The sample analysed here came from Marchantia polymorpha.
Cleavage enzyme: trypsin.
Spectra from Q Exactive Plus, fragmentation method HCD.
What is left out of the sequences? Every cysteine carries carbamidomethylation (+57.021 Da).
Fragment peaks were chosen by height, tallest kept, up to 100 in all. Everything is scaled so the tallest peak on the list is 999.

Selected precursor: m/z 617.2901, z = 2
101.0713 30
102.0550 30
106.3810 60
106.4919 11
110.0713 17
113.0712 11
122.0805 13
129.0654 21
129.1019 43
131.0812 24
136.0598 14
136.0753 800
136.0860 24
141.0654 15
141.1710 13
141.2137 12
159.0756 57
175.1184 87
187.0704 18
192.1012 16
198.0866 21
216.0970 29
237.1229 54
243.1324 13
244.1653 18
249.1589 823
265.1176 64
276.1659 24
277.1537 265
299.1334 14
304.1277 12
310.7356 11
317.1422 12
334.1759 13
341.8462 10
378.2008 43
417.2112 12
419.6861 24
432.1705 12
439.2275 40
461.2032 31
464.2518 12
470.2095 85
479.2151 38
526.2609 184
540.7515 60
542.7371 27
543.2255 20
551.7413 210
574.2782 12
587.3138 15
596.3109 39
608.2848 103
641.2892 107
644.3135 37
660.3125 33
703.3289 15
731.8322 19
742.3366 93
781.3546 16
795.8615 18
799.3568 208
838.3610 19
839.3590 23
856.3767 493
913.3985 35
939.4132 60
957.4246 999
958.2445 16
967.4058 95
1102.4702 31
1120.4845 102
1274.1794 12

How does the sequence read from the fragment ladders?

With a charge of 2+, the precursor at m/z 617.2901 amounts to 1232.566 Da as a neutral molecule.

y ions, from the C-terminus, starting at water plus a proton (19.018):
y1 175.1184: +156.1006 = R
y2 276.1659: +101.0475 = T
y3 439.2275: +163.0616 = Y
y4 526.2609: +87.0334 = S
y5 641.2892: +115.0283 = D
y6 742.3366: +101.0474 = T
y7 799.3568: +57.0202 = G
y8 856.3767: +57.0199 = G
y9 957.4246: +101.0479 = T
y10 1120.4845: +163.0599 = Y
From: last y ion; to: whole peptide (MH+); difference: 113.09 = L/I

For the b series, read from the N-terminus and start from a proton (1.007):
b2 277.1537: +276.1464 = a gap that may be L/I + Y (this step gives no order)
b3 378.2008: +101.0471 = T

Match: LYTGGTDSYTR, calculated mass 1232.567 Da. These steps cannot tell L from I.

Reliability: very high
Fragment ions:
131.0812 → TG-CO internal
136.0753 → immonium Y
141.0654 → TG-H2O internal
159.0756 → TG internal
175.1184 → y1+
198.0866 → TGG-H2O internal
216.0970 → TGG internal
237.1229 → YT-CO internal
249.1589 → a2+
265.1176 → YT internal
276.1659 → y2+
277.1537 → b2+
317.1422 → TGGT internal
378.2008 → b3+
417.2112 → b4-H2O+
419.6861 → y8-H2O++
439.2275 → y3+
470.2095 → y9-H2O++
479.2151 → y9++
526.2609 → y4+
551.7413 → y10-H2O++
608.2848 → precursor-H2O++
641.2892 → y5+
742.3366 → y6+
799.3568 → y7+
838.3610 → y8-H2O+
856.3767 → y8+
939.4132 → y9-H2O+
957.4246 → y9+
1102.4702 → y10-H2O+
1120.4845 → y10+